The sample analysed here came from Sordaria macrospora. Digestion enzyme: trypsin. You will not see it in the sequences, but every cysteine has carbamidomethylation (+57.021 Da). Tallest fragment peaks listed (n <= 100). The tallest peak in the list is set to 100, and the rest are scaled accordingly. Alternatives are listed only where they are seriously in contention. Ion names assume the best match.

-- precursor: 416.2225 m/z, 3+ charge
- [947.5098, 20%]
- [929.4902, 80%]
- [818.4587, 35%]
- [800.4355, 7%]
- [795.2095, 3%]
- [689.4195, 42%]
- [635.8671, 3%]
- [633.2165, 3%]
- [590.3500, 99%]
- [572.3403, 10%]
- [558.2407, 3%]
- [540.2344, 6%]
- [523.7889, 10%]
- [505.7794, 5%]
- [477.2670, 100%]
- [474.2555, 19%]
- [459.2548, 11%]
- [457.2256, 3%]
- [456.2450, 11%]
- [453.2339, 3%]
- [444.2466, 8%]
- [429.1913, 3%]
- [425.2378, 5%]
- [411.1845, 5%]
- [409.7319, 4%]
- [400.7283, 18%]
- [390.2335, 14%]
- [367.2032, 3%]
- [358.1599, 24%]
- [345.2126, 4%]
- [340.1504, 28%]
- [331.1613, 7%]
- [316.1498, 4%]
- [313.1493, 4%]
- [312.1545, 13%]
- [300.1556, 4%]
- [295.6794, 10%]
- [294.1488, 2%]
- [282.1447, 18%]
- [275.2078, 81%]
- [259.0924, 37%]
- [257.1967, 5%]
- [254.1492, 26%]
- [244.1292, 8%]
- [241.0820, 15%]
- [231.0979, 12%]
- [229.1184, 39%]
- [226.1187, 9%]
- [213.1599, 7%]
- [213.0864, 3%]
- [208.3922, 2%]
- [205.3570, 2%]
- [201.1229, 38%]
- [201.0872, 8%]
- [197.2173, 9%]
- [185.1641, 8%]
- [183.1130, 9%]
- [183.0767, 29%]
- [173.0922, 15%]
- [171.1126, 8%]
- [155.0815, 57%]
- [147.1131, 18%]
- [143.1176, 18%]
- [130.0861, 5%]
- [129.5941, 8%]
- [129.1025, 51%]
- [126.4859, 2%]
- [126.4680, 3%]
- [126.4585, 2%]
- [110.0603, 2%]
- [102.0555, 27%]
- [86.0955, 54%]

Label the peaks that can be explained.
y1 +K 147.1131; y2 +K 275.2078; y3 +D 390.2335; y4 +S 477.2670; y5 +L 590.3500; y5++ 295.6794; y6 +V 689.4195; y6++ 345.2126; y7 +E 818.4587; y7++ 409.7319; y8 +E 947.5098; y8++ 474.2555; y9++ +V 523.7889; b2 +EA 201.0872; b3 +V 300.1556; b5 +EE 558.2407; y1-H2O 129.1025; y1-NH3 130.0861; y2-H2O 257.1967; y2-NH3++ 129.5941; y4-H2O 459.2548; y5-H2O 572.3403; y7-H2O++ 400.7283; y8-H2O 929.4902; b2-H2O 183.0767; b3-H2O 282.1447; b4-H2O 411.1845; b5-H2O 540.2344; a1 102.0555; a2 173.0922; AV-CO internal 143.1176; AV internal 171.1126; LS-H2O internal 183.1130; VL-CO internal 185.1641; LS internal 201.1229; VL internal 213.1599; VE internal 229.1184; EE-CO internal 231.0979; EE-H2O internal 241.0820; DK internal 244.1292; EE internal 259.0924; SDK-H2O internal 313.1493; LSD internal 316.1498; SDK internal 331.1613; VEE-H2O internal 340.1504; VEE internal 358.1599; LSDK internal 444.2466; VEEV internal 457.2256; imm(L/I) 86.0955

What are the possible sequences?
{"EAVEEVLSDKK": 0.99}

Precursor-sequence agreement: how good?
The m/z should be 416.2224 in theory, so the error is +0.3 ppm.

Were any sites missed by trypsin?
1, namely after K10.

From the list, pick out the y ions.
y1, y2, y3, y4, y5, y6, y7, y8 and y9.

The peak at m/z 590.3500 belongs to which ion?
Ion: y5. m/z: 590.3500. Corresponds to the last 5 residues (LSDKK), charge 1+.